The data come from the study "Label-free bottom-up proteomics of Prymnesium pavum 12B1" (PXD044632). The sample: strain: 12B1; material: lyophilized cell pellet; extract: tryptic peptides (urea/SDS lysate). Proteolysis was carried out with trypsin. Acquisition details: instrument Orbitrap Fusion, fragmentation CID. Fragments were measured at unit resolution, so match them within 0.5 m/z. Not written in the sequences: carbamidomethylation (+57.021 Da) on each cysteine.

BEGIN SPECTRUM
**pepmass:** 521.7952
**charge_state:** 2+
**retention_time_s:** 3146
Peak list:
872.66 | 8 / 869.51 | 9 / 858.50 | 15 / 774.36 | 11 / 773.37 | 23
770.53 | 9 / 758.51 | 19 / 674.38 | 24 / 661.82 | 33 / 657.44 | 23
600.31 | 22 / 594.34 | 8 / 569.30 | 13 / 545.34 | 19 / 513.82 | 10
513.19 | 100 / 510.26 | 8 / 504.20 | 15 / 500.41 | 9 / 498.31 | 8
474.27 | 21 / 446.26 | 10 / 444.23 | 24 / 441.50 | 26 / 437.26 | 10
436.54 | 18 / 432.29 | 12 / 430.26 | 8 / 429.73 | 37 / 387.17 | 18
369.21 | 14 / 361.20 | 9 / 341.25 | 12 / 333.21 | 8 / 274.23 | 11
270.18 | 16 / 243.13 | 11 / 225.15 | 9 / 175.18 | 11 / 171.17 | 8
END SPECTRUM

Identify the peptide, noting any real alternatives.
VAVVEAGELR
Match probability: 99%

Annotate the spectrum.
| m/z | ion |
|---|---|
| 171.17 | b2 |
| 175.18 | y1 |
| 270.18 | b3 |
| 341.25 | a4 |
| 369.21 | b4 |
| 387.17 | y7(2+) |
| 474.27 | y4 |
| 498.31 | b5 |
| 513.19 | p-H2O(2+) |
| 545.34 | y5 |
| 569.30 | b6 |
| 674.38 | y6 |
| 773.37 | y7 |
| 774.36 | y7 M+1 |
| 872.66 | y8 |

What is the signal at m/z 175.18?
Ion y1 is the peak at m/z 175.18: the last residue (R), charge 1+.

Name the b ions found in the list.
b2, b3, b4, b5 and b6.